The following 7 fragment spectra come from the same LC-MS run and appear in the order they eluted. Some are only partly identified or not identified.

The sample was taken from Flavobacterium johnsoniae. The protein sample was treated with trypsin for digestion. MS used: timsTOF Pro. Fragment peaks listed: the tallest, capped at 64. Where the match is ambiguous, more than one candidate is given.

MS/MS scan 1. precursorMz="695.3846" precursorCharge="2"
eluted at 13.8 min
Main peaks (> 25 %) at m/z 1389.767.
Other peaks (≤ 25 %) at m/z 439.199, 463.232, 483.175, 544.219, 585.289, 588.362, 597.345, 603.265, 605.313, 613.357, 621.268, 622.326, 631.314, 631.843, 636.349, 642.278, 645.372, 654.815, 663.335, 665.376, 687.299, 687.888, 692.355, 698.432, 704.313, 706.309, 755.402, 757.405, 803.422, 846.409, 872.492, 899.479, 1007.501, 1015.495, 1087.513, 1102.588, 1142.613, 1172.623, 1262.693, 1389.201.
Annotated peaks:
605.313	y5
692.355	y6
698.432	b6
1142.613	b10
622.326	b11++
1102.588	y9-NH3
1172.623	y10-H2O
1389.767	precursor
Likeliest peptide: KAALEK(cam)SLEDTK
Match probability: 0.20
Could also be: K(cam)AALEKSLEDTK, probability 0.10; KAALE(cam)KSLEDTK, probability 0.05; something else, probability 0.65
These differ only in where the modification sits.

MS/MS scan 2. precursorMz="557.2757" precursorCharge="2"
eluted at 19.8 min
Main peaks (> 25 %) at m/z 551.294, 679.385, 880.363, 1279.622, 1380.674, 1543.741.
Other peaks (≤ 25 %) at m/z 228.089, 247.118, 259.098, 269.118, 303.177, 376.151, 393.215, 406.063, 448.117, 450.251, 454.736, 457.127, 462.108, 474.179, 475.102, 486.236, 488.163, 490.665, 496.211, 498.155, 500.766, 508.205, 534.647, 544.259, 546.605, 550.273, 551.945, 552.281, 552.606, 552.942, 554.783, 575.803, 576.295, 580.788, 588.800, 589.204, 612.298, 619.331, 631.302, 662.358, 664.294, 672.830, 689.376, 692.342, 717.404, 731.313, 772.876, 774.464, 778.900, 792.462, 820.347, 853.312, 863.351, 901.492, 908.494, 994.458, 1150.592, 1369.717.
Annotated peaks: no assignments
Likeliest peptide: none found

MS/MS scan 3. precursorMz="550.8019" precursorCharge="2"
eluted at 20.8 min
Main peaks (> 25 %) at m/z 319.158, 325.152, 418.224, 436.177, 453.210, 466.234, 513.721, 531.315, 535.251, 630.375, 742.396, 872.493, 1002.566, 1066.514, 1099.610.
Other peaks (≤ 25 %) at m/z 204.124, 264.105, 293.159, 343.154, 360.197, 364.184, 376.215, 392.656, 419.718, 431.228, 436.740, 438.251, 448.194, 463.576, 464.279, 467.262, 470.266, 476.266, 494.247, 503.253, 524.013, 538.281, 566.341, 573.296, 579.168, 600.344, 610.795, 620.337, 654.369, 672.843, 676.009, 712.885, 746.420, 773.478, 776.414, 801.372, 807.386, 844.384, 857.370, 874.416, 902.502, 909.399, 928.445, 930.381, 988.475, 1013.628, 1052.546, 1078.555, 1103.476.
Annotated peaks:
319.158	y3
418.224	y4
531.315	y5
630.375	y6
436.740	y8++
343.154	b3
325.152	b3-H2O
453.210	b4-H2O
Likeliest peptide: EVNQVLVN(deam)GK
Match probability: 0.75
Could also be: something else, probability 0.25

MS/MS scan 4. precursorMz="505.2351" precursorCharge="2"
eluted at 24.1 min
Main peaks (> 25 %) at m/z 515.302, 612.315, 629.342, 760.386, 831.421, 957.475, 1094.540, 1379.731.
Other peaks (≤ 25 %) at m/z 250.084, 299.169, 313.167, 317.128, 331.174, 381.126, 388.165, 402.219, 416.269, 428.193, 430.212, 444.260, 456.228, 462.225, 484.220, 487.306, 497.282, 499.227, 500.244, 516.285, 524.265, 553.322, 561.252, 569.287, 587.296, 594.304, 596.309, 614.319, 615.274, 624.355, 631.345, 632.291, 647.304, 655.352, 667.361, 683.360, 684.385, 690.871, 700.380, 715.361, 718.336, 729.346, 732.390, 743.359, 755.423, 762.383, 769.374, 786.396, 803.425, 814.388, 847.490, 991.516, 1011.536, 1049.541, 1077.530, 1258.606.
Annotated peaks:
250.084	y2
381.126	y3
331.174	b3
444.260	b4
515.302	b5
629.342	b6
760.386	b7
831.421	b8
313.167	b3-H2O
497.282	b5-H2O
612.315	b6-NH3
743.359	b7-NH3
814.388	b8-NH3
416.269	a4
487.306	a5
732.390	a7
803.425	a8
299.169	int(LAN)
317.128	int(ANM)
388.165	int(ANMA)
430.212	int(MLAN)
Likeliest peptide: KAMLANMAC(cam)
Match probability: 0.99

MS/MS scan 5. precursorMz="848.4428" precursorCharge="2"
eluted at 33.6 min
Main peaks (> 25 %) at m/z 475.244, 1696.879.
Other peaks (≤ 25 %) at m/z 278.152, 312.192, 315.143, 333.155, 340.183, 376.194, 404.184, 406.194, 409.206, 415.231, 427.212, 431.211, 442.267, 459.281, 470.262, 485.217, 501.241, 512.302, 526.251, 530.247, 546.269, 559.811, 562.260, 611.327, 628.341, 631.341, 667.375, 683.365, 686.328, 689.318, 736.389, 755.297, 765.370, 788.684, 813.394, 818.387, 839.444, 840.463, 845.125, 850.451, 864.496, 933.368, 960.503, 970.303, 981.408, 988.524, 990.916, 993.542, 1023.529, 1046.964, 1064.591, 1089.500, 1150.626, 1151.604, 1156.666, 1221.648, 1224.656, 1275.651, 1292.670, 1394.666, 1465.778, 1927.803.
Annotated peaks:
526.251	y4
736.389	y6
864.496	y7
1150.626	y10
1221.648	y11
611.327	y11++
1292.670	y12
333.155	b3
546.269	b6
960.503	b10
1275.651	y12-NH3
315.143	b3-H2O
686.328	b8-H2O
839.444	precursor-H2O++
415.231	int(SAQK)
Likeliest peptide: AFNAAASAQKPLEYSK
Match probability: 0.90

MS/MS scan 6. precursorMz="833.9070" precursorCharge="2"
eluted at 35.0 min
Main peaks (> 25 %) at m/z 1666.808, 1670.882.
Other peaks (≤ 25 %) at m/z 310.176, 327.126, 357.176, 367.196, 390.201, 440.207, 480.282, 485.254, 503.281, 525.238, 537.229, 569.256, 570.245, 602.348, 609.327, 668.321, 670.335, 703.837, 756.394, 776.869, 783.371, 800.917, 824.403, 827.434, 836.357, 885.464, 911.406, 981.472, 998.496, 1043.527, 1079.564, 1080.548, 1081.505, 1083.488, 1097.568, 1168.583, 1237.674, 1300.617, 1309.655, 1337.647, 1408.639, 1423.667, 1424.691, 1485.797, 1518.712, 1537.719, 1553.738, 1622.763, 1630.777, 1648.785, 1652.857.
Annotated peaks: no assignments
Likeliest peptide: unknown

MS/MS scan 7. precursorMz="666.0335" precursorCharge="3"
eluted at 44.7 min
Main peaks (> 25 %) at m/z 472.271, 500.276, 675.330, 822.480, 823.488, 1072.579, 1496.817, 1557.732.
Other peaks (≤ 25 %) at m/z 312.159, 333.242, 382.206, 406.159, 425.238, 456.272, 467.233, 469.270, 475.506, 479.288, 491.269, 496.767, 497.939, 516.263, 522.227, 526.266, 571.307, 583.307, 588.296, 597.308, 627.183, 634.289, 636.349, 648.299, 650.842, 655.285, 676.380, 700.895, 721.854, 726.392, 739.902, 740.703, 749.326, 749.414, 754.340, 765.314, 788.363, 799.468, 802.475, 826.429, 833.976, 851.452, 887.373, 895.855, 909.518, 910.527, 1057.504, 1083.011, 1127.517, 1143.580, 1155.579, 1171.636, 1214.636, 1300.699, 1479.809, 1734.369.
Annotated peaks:
822.480	y6
909.518	y7
1072.579	y8
1171.636	y9
1300.699	y10
650.842	y10++
1496.817	y12
833.976	y14++
500.276	b5
1479.809	y12-NH3
739.902	y12-H2O++
312.159	b3-H2O
425.238	int(VPVE)
675.330	int(PVEVYS)
676.380	int(PVFFK(cam))
823.488	y6 M+1
Likeliest peptide: LESAVPVEVYSPVFFK(cam)K
Match probability: 0.35
Could also be: something else, probability 0.65